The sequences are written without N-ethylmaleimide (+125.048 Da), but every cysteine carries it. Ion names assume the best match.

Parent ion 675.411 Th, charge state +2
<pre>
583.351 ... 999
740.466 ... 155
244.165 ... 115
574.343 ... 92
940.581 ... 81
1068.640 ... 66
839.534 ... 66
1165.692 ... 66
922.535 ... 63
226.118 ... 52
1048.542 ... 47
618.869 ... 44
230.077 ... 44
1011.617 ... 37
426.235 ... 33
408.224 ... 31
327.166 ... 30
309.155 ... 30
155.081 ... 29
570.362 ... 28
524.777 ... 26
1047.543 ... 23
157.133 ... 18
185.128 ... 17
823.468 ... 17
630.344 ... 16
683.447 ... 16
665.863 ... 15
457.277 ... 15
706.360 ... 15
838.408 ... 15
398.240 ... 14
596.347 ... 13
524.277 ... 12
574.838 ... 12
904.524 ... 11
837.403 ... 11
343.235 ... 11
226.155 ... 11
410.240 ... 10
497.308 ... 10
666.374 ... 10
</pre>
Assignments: 244.165 y2, 343.235 y3, 457.277 y4, 570.362 y5, 683.447 y6, 740.466 y7, 839.534 y8, 940.581 y9, 1011.617 y10, 1068.640 y11, 1165.692 y12, 583.351 y12^2+, 618.869 y13^2+, 185.128 b2, 410.240 b5, 226.155 y2-H2O, 497.308 y10-H2O^2+, 574.343 y12-H2O^2+, 574.838 y12-NH3^2+, 157.133 a2, 155.081 internal PG, 226.118 internal APG, 327.166 internal PGAT, 398.240 internal GLLN, 426.235 internal PGATV
Rank 1: LAPGATVGLLNVPK [0.99]
Modifications: none; Elemental formula: C62H108N16O17; Theoretical neutral mass: 1348.8078 Da; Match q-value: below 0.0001; Measured neutral mass: 1348.807 Da; Order not fixed by the main ion series: P13-K14

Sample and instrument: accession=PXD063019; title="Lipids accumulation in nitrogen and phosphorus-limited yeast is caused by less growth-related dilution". Organisms in this study: Yarrowia lipolytica and Rhodotorula toruloides. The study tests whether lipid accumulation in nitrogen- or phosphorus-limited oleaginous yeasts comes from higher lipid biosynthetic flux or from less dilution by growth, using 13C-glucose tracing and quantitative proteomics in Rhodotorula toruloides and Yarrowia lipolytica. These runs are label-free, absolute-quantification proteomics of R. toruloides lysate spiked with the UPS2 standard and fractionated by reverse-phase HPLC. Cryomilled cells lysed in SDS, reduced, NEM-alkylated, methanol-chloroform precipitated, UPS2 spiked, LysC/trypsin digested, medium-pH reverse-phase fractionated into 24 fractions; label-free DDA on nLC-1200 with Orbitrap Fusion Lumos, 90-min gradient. Recorded for this sample: strain: IFO0880; material: cells; method: label-free data-dependent acquisition, Orbitrap Fusion Lumos. Digestion protease: trypsin. Method used for fragmentation: HCD.